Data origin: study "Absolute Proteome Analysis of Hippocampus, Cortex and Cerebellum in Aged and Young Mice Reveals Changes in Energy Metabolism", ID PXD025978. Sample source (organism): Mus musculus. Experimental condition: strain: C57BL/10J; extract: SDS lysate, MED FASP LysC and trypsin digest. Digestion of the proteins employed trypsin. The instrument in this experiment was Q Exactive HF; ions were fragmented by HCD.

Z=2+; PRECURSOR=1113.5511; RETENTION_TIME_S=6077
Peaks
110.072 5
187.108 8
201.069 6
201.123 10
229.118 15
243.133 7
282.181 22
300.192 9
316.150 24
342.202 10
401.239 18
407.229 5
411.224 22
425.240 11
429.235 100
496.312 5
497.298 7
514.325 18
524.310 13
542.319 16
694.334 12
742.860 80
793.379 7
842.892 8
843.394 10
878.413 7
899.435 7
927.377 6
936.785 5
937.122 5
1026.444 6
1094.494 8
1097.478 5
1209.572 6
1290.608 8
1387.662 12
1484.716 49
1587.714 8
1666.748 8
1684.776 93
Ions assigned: 878.413 [y8]; 1094.494 [y10]; 1290.608 [y12]; 1387.662 [y13]; 694.334 [y13++]; 1484.716 [y14]; 742.860 [y14++]; 1587.714 [y15]; 1684.776 [y16]; 842.892 [y16++]; 899.435 [y17++]; 201.123 [b2]; 300.192 [b3]; 429.235 [b4]; 542.319 [b5]; 282.181 [b3-H2O]; 411.224 [b4-H2O]; 524.310 [b5-H2O]; 401.239 [a4]; 514.325 [a5]; 187.108 [int(SV)]; 201.069 [int(PC)]; 229.118 [int(VE)]; 243.133 [int(EI)]; 316.150 [int(SVE)]; 342.202 [int(VEI)]; 843.394 [y16++ iso1]
Putative peptide: LSVEIPCPPPVSEADLSTDEK
Chance of being right: 99%
Other possibilities: none
Modified residues: none; Formula: C96H156N22O36S; Theoretical neutral mass: 2225.0773 Da; Matched intensity: 88%; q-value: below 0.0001; Protein: Microtubule-associated protein 2 (Map2, P20357); Position in protein: 1175-1195; Residues whose order the peaks leave open: L1-S2, P10-V11, S12-E13, A14-K21